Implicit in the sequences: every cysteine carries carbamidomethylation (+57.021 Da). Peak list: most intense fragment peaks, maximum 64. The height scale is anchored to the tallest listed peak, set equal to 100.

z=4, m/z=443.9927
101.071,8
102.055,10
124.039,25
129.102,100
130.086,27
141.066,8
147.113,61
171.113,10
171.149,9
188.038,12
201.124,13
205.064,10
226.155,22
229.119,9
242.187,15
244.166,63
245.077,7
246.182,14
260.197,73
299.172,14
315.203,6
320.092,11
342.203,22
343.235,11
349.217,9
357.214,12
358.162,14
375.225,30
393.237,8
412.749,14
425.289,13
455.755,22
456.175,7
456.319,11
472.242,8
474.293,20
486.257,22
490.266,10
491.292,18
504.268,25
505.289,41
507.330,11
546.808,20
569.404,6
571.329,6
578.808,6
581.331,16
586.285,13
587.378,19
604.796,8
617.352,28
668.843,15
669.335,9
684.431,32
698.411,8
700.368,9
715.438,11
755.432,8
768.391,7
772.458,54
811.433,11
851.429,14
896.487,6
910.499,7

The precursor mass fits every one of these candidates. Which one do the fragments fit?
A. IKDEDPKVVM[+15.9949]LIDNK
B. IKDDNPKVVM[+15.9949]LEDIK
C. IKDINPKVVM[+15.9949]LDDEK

Answer: B

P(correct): 0.99
Ions assigned:
imm(E) 102.06
y1-H2O 129.10
y1-NH3 130.09
y1 147.11
b2 242.19
y2 260.20
b3 357.21
internal-LED 358.16
y3 375.23
b8^2 455.76
b4 472.24
y4-H2O 486.26
y4 504.27
b9^2 505.29
internal-PKVVM[+15.9949] 571.33
b10^2 578.81
b5 586.29
y5 617.35
y12-NH3^2 700.37
b7 811.43
b8 910.50